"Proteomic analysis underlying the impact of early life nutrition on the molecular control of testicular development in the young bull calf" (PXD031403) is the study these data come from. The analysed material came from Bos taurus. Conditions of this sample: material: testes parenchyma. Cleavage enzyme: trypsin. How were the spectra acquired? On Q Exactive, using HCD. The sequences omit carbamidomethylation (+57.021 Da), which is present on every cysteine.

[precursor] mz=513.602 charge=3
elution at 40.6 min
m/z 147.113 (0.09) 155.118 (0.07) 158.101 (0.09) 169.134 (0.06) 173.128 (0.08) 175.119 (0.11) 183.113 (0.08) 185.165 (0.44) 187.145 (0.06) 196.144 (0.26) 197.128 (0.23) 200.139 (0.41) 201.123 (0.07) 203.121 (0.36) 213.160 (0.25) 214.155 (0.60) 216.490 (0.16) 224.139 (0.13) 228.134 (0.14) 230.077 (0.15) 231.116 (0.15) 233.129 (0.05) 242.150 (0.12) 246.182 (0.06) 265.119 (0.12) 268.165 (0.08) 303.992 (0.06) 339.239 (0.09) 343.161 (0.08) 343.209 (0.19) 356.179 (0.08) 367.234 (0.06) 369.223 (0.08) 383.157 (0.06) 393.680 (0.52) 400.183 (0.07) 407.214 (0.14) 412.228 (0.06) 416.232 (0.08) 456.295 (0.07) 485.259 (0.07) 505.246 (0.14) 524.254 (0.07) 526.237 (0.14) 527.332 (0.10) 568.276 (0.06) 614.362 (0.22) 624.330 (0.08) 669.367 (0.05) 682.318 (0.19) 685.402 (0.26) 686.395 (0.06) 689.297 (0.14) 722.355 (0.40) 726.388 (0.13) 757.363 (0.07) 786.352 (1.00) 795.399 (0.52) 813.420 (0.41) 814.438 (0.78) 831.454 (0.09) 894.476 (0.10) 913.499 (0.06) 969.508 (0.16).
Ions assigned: 147.113 [y1 +K]; 412.228 [y3 +HQ]; 669.367 [y6 +GSL]; 407.214 [y8^2 +SG]; 969.508 [y10 +GV]; 485.259 [y10^2]; 228.134 [b2 +NI]; 343.161 [b3 +D]; 894.476 [y9-H2O]; 795.399 [b8-H2O]; 200.139 [a2]; 400.183 [internal DNLG]
First choice: NIDNLGVSGGSLHQK
Estimated confidence: 99%
Modified residues: none; Molecular formula: C64H107N21O23; Protein match: Superkiller complex protein 3 (SKIC3, A0A3Q1M8Y4); Position in protein: 544-558; Neutral mass: 1537.784 Da; Stretches of unproven order: N1-I2, N4-L5, G6-V7, S8-G9, G10-L12, H13-Q14
Looks chimeric with: LVEASALPAR (2+), giving 175.119 [y1]; 213.160 [b2]; 343.209 [y3]; 456.295 [y4]; 527.332 [y5]; 614.362 [y6]; 685.402 [y7]; 814.438 [y8]